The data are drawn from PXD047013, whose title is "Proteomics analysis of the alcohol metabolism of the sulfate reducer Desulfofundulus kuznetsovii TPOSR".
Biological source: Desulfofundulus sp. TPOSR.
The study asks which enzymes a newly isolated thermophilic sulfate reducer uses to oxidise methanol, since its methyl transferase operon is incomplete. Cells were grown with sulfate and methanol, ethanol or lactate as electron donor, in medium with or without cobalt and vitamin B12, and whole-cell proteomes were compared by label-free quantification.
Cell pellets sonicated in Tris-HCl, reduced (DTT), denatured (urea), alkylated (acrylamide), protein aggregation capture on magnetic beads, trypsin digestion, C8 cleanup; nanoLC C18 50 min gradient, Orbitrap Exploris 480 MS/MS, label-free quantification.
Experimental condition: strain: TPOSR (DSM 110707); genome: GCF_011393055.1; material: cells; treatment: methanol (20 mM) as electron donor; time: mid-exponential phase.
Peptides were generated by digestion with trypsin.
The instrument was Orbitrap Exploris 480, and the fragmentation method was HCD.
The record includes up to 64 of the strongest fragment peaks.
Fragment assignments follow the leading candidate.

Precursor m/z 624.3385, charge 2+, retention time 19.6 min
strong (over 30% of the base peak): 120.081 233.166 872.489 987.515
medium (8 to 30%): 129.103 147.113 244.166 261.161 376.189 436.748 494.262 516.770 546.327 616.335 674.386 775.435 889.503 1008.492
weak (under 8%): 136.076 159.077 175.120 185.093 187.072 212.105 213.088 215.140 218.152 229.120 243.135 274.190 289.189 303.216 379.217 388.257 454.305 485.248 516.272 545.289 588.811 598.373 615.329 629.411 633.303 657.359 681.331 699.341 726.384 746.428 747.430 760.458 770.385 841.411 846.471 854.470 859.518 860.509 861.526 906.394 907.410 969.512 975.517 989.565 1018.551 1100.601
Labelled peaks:
| m/z | ion |
|---|---|
| 120.081 | imm(F) |
| 129.103 | y1-H2O |
| 147.113 | y1 |
| 159.077 | internal-GT |
| 185.093 | internal-DP-CO |
| 213.088 | internal-DP |
| 218.152 | y2 |
| 229.120 | internal-ID |
| 233.166 | a2 |
| 261.161 | b2 |
| 289.189 | y3 |
| 376.189 | b3 |
| 379.217 | y8-H2O++ |
| 388.257 | y4 |
| 436.748 | y9++ |
| 494.262 | y10++ |
| 546.327 | y6 |
| 615.329 | precursor-H2O++ |
| 657.359 | y7-NH3 |
| 674.386 | y7 |
| 775.435 | y8 |
| 854.470 | y9-H2O |
| 872.489 | y9 |
| 969.512 | y10-H2O |
| 987.515 | y10 |
| 1100.601 | y11 |
Assignment: FIDPTQGTVAAK, 99%
Modified residues: none
Elemental formula: C56H90N14O18
Mass error: +5.4 ppm
Intensity explained: 71%
Backbone bonds with an ion: 10 of 11
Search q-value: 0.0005
Specificity: one end was not made by the enzyme
Residues the ladder does not order: G7-T8